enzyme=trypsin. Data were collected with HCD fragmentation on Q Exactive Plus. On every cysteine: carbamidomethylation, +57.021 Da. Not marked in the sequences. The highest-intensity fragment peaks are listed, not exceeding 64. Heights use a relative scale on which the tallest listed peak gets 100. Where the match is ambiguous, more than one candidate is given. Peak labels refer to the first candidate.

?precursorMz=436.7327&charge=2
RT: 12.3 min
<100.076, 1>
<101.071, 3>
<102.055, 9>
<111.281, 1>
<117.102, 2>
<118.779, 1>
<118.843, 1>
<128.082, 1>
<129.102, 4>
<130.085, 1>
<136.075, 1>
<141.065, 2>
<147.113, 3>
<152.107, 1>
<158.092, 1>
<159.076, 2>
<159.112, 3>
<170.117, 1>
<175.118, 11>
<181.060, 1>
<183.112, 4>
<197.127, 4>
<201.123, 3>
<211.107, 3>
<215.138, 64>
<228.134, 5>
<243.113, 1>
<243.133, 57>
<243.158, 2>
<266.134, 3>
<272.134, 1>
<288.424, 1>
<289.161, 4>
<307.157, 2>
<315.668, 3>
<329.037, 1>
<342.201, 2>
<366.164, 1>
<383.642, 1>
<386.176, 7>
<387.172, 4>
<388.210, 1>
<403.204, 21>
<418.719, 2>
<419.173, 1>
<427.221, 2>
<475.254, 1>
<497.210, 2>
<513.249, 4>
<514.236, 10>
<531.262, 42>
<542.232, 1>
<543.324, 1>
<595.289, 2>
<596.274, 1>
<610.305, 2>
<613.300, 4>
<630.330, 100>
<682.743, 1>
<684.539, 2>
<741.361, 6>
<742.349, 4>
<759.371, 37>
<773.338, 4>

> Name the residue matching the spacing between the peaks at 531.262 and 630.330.
A difference of 99.068 is observed; it matches valine (V), residue mass 99.068.

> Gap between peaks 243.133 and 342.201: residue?
Gap 99.068: valine (V), residue mass 99.068.

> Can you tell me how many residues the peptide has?
Peptide length = 7 residues.

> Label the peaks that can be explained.
175.118 y1+ +R, 289.161 y2+ +N, 403.204 y3+ +N, 531.262 y4+ +Q, 266.134 y4++, 630.330 y5+ +V, 315.668 y5++, 759.371 y6+ +E, 243.133 b2+ +LE, 342.201 b3+ +V, 158.092 y1-NH3+, 272.134 y2-NH3+, 386.176 y3-NH3+, 513.249 y4-H2O+, 514.236 y4-NH3+, 613.300 y5-NH3+, 307.157 y5-NH3++, 741.361 y6-H2O+, 742.349 y6-NH3+, 215.138 a2+, 228.134 int(VQ), 101.071 imm Q, 102.055 imm E

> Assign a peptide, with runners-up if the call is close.
1) LEVQNNR: 99%

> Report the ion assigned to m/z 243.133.
The identity of the m/z 243.133 peak is b2+: the first 2 residues (LE), charge 1+.

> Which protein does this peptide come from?
Endoplasmic reticulum transmembrane protein (Mp_1g10890, A0AAF6ANT6), residues 119 to 125.

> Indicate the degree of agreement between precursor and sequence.
Error -0.4 ppm vs. calculated m/z 436.7329.